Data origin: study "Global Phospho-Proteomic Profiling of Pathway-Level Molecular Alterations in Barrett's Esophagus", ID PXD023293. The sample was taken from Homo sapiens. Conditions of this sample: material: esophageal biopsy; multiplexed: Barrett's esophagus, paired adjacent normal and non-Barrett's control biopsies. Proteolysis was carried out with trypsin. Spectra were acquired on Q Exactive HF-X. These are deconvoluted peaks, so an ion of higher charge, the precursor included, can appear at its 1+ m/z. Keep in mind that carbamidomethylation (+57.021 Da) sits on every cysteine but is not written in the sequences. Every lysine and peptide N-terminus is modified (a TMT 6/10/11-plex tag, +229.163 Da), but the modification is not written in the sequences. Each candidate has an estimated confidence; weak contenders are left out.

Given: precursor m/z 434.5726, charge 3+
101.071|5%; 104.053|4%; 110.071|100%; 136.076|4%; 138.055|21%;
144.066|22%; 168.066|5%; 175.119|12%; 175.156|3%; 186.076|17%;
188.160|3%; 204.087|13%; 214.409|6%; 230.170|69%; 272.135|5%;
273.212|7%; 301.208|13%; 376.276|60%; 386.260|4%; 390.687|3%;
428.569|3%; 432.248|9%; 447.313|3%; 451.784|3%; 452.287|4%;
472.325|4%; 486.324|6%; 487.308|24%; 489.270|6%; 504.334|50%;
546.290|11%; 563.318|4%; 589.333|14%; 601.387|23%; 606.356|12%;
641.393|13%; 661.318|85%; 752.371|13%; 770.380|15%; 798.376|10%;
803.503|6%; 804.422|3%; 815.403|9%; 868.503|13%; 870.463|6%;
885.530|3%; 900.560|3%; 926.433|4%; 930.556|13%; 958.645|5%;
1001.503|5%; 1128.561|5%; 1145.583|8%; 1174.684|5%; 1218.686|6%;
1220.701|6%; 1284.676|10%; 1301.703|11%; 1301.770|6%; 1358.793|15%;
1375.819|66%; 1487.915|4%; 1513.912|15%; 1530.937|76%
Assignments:
376.276 y1 +K
504.334 y2 +Q
641.393 y3 +H
870.463 y6 +GGD
1001.503 y7 +M
301.208 b1 +A
432.248 b2 +M
489.270 b3 +G
546.290 b4 +G
661.318 b5 +D
798.376 b6 +H
926.433 b7 +Q
486.324 y2-H2O
487.308 y2-NH3
390.687 b6-H2O²⁺
273.212 a1
770.380 a6
428.569 p-H2O³⁺
1301.703 p
101.071 Imm-Q
104.053 Imm-M
110.071 Imm-H
230.170 cleaved tag
Leading candidate: AMGGDHQK
Chance of being right: 0.99
Modified residues: only the fixed ones; Calculated monoisotopic mass: 1300.6964 Da; Backbone bonds with an ion: 7 of 7; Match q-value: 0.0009; Protein: A-kinase anchor protein 12 (AKAP12, Q02952)